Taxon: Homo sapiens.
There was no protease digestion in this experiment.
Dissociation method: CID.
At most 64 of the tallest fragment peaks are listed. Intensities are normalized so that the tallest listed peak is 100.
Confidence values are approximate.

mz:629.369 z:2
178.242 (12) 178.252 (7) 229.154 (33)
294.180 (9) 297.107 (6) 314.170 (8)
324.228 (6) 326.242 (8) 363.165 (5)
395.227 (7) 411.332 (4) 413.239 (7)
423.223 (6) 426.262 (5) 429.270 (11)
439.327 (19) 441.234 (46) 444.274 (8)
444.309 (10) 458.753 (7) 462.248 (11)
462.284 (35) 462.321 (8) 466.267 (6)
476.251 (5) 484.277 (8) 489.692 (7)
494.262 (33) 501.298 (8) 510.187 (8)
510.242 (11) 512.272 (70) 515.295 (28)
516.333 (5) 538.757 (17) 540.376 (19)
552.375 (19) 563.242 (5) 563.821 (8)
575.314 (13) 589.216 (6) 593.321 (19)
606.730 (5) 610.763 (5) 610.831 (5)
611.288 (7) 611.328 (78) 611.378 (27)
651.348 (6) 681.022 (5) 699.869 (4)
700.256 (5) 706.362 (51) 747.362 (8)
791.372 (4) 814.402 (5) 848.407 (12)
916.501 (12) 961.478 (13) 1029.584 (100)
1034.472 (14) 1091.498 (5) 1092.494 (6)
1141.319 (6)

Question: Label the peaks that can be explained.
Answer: 229.154 = y2 | 294.180 = int. PVP | 324.228 = y3-H2O | 458.753 = b8^2+ | 510.242 = b4 | 515.295 = b9^2+ | 552.375 = y5 | 563.821 = b10^2+ | 706.362 = b6 | 916.501 = b8 | 1029.584 = b9

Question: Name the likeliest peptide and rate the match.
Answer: SREHPVPLLPI 98%
Likely co-fragmented peptide: FLHWYTGEGM(+15.99), charge 2, m/z 628.77; its peaks: 510.187 = y5 | 747.362 = b5 | 848.407 = b6 | 1034.472 = b8 | 1091.498 = b9